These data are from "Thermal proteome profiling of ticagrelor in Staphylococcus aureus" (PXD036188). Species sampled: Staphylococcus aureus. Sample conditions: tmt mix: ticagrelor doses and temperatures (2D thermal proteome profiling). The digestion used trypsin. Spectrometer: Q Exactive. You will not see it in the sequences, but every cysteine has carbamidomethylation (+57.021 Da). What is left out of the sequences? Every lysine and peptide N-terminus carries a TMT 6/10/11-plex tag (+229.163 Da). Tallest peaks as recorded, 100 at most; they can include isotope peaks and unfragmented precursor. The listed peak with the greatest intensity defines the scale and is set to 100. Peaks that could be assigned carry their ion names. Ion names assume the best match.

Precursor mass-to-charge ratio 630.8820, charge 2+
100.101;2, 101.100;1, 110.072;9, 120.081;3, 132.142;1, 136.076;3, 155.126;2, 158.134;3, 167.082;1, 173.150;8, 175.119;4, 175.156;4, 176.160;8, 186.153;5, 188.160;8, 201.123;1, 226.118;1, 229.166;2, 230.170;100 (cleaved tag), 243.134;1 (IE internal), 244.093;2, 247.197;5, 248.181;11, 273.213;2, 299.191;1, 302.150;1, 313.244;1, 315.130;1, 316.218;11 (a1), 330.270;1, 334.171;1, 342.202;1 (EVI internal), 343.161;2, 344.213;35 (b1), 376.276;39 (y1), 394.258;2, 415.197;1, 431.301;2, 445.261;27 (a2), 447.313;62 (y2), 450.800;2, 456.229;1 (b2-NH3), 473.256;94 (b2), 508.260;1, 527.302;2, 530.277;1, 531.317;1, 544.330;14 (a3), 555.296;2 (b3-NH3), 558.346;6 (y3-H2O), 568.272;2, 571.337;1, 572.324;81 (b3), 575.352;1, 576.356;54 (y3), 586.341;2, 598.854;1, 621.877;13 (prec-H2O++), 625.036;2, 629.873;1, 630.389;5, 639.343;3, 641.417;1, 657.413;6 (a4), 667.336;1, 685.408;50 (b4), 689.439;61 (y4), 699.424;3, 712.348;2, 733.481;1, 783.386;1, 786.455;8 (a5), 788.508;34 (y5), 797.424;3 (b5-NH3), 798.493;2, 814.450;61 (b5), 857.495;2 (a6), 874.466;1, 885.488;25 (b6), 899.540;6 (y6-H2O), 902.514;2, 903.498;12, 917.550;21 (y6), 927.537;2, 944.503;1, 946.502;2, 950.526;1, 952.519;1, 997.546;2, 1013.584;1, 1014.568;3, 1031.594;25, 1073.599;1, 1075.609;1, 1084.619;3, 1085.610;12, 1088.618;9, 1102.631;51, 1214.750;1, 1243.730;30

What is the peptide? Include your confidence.
NEVIEAK
Certainty: 99%